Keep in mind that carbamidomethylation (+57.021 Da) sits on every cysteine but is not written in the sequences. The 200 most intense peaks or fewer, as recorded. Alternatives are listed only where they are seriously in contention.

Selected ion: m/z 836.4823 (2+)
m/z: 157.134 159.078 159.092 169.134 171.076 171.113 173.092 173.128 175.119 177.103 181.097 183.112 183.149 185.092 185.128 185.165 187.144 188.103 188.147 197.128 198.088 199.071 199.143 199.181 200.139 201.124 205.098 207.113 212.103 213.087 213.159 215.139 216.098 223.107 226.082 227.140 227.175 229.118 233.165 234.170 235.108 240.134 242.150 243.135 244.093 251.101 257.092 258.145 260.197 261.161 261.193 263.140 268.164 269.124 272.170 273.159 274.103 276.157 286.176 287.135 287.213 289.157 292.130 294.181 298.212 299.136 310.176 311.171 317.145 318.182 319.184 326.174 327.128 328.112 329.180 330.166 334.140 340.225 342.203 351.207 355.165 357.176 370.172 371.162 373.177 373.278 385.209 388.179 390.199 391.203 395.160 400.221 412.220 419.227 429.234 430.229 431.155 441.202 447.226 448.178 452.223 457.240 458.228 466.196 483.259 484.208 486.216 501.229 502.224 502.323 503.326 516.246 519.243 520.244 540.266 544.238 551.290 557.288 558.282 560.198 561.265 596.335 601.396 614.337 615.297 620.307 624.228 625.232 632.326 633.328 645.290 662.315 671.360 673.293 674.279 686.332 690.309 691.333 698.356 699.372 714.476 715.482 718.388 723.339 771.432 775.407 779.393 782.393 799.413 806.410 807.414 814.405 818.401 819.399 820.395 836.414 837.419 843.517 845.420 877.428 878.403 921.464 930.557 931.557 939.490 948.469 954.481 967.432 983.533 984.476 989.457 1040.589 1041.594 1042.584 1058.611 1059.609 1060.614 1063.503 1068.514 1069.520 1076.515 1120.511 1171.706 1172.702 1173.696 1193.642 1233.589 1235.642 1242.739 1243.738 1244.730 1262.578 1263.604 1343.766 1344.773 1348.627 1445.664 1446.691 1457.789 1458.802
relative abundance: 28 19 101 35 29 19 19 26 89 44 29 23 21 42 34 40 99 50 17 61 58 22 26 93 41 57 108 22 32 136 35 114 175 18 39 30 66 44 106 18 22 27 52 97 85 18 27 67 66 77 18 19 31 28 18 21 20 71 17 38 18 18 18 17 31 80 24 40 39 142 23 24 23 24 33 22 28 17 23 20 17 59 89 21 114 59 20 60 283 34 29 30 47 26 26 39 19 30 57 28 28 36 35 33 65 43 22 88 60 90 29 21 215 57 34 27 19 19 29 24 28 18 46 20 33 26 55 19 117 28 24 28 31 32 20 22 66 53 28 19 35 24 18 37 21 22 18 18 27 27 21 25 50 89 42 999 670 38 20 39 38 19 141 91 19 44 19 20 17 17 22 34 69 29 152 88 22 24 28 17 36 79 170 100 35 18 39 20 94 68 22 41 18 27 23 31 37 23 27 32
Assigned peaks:
* 260.20 = y2 +LK
* 373.28 = y3 +I
* 502.32 = y4 +E
* 601.40 = y5 +V
* 714.48 = y6 +L
* 843.52 = y7 +E
* 930.56 = y8 +S
* 1058.61 = y9 +Q
* 1171.71 = y10 +L
* 1242.74 = y11 +A
* 1343.77 = y12 +T
* 215.14 = b2 +IT
* 329.18 = b3 +N
* 430.23 = b4 +T
* 1040.59 = y9-H2O
* 1041.59 = y9-NH3
* 771.43 = y14-NH3^2+
* 197.13 = b2-H2O
* 311.17 = b3-H2O
* 412.22 = b4-H2O
* 483.26 = b5-H2O
* 596.34 = b6-H2O
* 187.14 = a2
* 268.16 = internal TAL-H2O
* 269.12 = internal NTA-H2O
* 286.18 = internal TAL
* 287.14 = internal NTA
* 299.14 = internal TNT-H2O
* 317.15 = internal TNT
* 330.17 = internal SEL
* 342.20 = internal ELV
* 400.22 = internal NTAL
* 429.23 = internal SELV
* 458.23 = internal LQSE
* 188.15 = a2 13C
* 503.33 = y4 13C
* 715.48 = y6 13C
* 931.56 = y8 13C
* 1059.61 = y9 13C
* 1060.61 = y9 13C2
* 1172.70 = y10 13C
* 1173.70 = y10 13C2
* 1243.74 = y11 13C
* 1344.77 = y12 13C
Proposed sequence: ITNTALQSELVEILK - 0.99
Modified residues: none; Chemical formula: C74H130N18O25; Calculated monoisotopic mass: 1670.9455 Da; Bond coverage: 12 of 14; From protein: Cullin-5 (101741088, A0A8R2ARF5); Position in protein: 728-742; Precursor neutral mass: 1670.950 Da

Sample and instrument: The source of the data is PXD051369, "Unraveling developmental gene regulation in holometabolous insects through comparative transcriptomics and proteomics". The sample analysed here came from Bombyx mori. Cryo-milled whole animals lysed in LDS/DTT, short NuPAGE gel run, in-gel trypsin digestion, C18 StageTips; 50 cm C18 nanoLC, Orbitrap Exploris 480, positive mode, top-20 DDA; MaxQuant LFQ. Experimental condition: material: whole animal; time: egg, freshly laid (white); stage: egg. The digesting enzyme was trypsin. Mass spectrometer: Orbitrap Exploris 480. Fragmentation method: HCD.